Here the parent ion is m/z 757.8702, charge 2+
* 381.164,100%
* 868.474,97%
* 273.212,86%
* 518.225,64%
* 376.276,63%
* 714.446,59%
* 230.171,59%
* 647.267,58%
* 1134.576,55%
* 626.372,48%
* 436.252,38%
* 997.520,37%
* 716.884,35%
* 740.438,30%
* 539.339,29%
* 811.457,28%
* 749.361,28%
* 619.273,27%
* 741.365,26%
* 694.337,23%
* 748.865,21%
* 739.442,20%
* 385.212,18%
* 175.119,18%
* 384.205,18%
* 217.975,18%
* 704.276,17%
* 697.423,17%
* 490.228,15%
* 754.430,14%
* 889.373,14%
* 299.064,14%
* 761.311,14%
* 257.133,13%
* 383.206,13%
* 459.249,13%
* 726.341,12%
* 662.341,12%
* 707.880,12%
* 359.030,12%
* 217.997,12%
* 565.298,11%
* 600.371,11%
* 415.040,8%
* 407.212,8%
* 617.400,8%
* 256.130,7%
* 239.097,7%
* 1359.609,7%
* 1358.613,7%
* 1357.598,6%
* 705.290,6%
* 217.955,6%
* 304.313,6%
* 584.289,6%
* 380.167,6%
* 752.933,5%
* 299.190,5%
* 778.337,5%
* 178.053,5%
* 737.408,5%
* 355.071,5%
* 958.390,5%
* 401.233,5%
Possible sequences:
1) (+229.16)-C(+47.98)HEGGQSYK(+229.16): 0.90
Modified residues: a TMT 6/10/11-plex tag on the N-terminus, trioxidation on C1 and a TMT 6/10/11-plex tag on K9 | Calculated mass: 1513.7237 Da | Mass error: +1.4 ppm | Share of listed intensity explained: 54% | Bonds covered: 8 of 8 | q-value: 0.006 | Protein's organism: Rattus norvegicus | Observed mass: 1513.726 Da | Stretches of unproven order: none
Assignments:
* 381.164,100% (b1)
* 868.474,97% (y6)
* 273.212,86% (?)
* 518.225,64% (b2)
* 376.276,63% (y1)
* 714.446,59% (?)
* 230.171,59% (intact tag)
* 647.267,58% (b3)
* 1134.576,55% (y8)
* 626.372,48% (y3)
* 436.252,38% (?)
* 997.520,37% (y7)
* 716.884,35% (?)
* 740.438,30% (?)
* 539.339,29% (y2)
* 811.457,28% (y5)
* 749.361,28% (p-NH3(2+))
* 619.273,27% (a3)
* 741.365,26% (?)
* 694.337,23% (?)
* 748.865,21% (p-H2O(2+))
* 739.442,20% (?)
* 385.212,18% (?)
* 175.119,18% (?)
* 384.205,18% (?)
* 217.975,18% (?)
* 704.276,17% (?)
* 697.423,17% (?)
* 490.228,15% (a2)
* 754.430,14% (y4)
* 889.373,14% (b6)
* 299.064,14% (?)
* 761.311,14% (b5)
* 257.133,13% (?)
* 383.206,13% (?)
* 459.249,13% (?)
* 726.341,12% (?)
* 662.341,12% (?)
* 707.880,12% (?)
* 359.030,12% (?)
* 217.997,12% (?)
* 565.298,11% (?)
* 600.371,11% (?)
* 415.040,8% (?)
* 407.212,8% (?)
* 617.400,8% (?)
* 256.130,7% (?)
* 239.097,7% (?)
* 1359.609,7% (?)
* 1358.613,7% (?)
* 1357.598,6% (?)
* 705.290,6% (?)
* 217.955,6% (?)
* 304.313,6% (?)
* 584.289,6% (?)
* 380.167,6% (?)
* 752.933,5% (?)
* 299.190,5% (?)
* 778.337,5% (?)
* 178.053,5% (?)
* 737.408,5% (y4-NH3)
* 355.071,5% (?)
* 958.390,5% (b7-H2O)
* 401.233,5% (?)

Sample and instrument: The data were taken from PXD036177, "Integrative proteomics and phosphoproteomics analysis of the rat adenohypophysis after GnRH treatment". organism=Rattus norvegicus. Conditions of this sample: material: adenohypophysis; multiplexed conditions: negative control and GnRH (gonadorelin) treated. enzyme=trypsin. The instrument in this experiment was Q Exactive HF; ions were fragmented by HCD.